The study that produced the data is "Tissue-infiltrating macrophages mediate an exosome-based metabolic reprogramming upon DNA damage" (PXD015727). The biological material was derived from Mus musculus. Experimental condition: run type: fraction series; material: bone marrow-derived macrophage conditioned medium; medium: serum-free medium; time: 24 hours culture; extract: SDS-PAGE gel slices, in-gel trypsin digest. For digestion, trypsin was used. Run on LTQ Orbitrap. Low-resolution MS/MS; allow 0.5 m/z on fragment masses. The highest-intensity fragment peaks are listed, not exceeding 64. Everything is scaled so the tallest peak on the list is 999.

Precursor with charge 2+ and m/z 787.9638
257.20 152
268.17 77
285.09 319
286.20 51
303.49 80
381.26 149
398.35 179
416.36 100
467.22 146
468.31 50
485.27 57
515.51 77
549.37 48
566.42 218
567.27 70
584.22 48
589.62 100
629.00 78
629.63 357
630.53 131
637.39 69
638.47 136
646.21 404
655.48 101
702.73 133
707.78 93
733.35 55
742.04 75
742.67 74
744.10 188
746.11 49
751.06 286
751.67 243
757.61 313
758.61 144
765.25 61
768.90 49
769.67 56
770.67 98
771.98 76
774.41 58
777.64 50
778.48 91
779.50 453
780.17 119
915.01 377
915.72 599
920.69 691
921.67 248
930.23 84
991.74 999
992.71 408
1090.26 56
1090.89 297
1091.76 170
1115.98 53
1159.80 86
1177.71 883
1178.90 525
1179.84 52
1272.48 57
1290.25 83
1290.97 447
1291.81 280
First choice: [Carbamidomethyl]-NLLSVAYKNVIGAR, 0.60; anything else, 0.40
Observed mass: 1573.913 Da
Identified fragments: a(2) at 257.20 | b(2)-NH3 at 268.17 | b(2) at 285.09 | y(3) at 303.49 | b(3)-NH3 at 381.26 | b(3) at 398.35 | y(4) at 416.36 | b(4)-H2O at 467.22 | b(4) at 485.27 | y(5) at 515.51 | b(5)-H2O at 566.42 | b(5)-H2O 13C at 567.27 | y(11) 2+ at 589.62 | y(6) at 629.63 | y(6) 13C at 630.53 | b(6)-NH3 at 638.47 | y(12) 2+ at 646.21 | b(6) at 655.48 | y(13) 2+ at 702.73 | y(7) at 757.61 | y(7) 13C at 758.61 | y(8) at 920.69 | y(8) 13C at 921.67 | y(9) at 991.74 | y(9) 13C at 992.71 | y(10) at 1090.89 | y(10) 13C at 1091.76 | b(10) at 1159.80 | y(11) at 1177.71 | y(11) 13C at 1178.90 | y(12) at 1290.97 | y(12) 13C at 1291.81